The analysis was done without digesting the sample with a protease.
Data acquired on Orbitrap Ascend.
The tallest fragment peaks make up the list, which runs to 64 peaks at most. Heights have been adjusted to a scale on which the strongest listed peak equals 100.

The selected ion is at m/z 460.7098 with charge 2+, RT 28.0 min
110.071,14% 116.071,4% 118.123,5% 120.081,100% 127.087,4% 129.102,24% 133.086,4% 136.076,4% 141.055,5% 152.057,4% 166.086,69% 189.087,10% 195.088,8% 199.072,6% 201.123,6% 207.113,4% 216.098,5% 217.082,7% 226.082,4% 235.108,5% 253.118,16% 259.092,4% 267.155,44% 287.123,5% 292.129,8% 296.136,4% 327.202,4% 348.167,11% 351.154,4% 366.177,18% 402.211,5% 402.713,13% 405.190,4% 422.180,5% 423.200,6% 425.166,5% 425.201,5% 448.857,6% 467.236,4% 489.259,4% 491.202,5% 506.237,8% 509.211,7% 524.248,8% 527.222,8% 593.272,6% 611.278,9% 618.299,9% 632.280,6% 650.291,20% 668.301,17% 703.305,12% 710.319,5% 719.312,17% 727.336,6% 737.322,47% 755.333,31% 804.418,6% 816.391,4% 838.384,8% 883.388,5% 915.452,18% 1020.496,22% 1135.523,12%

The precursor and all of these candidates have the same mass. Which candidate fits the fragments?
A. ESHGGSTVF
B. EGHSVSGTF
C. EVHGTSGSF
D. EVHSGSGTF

The answer is C.

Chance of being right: 99%
Peak annotations: immonium H at 110.07 | immonium F at 120.08 | y1 at 166.09 | TS internal at 189.09 | HG internal at 195.09 | a2 at 201.12 | y2-H2O at 235.11 | y2 at 253.12 | y3-H2O at 292.13 | HGT internal at 296.14 | b3-H2O at 348.17 | b3 at 366.18 | b4-H2O at 405.19 | b4 at 423.20 | b5-H2O at 506.24 | b5 at 524.25 | b6-H2O at 593.27 | b6 at 611.28 | b7-H2O at 650.29 | b7 at 668.30 | a8 at 727.34 | b8-H2O at 737.32 | b8 at 755.33